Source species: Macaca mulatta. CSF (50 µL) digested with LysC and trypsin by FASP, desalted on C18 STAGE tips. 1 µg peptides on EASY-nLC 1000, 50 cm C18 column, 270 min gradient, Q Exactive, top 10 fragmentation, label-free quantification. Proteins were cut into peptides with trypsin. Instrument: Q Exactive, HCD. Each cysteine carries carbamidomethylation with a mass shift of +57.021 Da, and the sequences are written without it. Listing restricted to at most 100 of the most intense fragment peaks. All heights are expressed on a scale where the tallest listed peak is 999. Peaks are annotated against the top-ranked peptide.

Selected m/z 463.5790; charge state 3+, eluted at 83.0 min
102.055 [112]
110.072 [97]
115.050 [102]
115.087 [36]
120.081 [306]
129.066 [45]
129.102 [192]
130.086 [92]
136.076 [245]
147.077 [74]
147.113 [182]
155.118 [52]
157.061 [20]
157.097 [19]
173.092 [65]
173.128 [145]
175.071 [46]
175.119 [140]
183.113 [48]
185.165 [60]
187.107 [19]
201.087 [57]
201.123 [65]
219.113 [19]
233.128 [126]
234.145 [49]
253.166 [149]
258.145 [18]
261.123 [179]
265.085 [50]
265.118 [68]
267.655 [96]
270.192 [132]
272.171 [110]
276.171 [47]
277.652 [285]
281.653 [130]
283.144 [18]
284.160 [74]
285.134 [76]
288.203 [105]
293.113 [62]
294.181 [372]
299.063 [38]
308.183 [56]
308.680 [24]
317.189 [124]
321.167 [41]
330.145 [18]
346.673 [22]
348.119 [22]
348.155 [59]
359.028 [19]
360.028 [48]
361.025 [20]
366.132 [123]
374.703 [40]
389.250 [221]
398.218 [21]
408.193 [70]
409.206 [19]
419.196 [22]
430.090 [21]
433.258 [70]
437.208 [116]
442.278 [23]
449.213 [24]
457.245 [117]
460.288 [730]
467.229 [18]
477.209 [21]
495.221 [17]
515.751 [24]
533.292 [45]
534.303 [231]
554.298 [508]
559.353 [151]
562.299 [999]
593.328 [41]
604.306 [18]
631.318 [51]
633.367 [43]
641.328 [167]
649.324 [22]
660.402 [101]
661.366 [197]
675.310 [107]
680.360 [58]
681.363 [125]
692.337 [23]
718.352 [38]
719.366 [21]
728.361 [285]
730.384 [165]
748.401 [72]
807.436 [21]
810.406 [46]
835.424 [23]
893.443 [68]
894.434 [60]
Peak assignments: 147.113 y1 | 294.181 y2 | 457.245 y3 | 554.298 y4 | 277.652 y4++ | 641.328 y5 | 321.167 y5++ | 728.361 y6 | 270.192 b2 | 433.258 b3 | 562.299 b4 | 281.653 b4++ | 661.366 b5 | 748.401 b6 | 374.703 b6++ | 835.424 b7 | 129.102 y1-H2O | 130.086 y1-NH3 | 276.171 y2-H2O | 810.406 y7-NH3 | 253.166 b2-NH3 | 730.384 b6-H2O | 534.303 a4 | 807.436 a7 | 147.077 int. SS-CO | 157.061 int. SS-H2O | 175.071 int. SS | 187.107 int. VS | 233.128 int. PY-CO | 261.123 int. PY | 265.118 int. YE-CO | 293.113 int. YE | 330.145 int. SPY-H2O | 348.155 int. SPY | 408.193 int. PYF | 449.213 int. RYE | 495.221 int. SPYF | 102.055 immonium E | 120.081 immonium F | 136.076 immonium Y
Best match: LRYEVSSPYFK
P(correct): 99%
Chemical formula: C66H97N15O18; Bond coverage: 9 of 10; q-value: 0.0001; Taxon: Macaca mulatta; Neutral mass: 1387.715 Da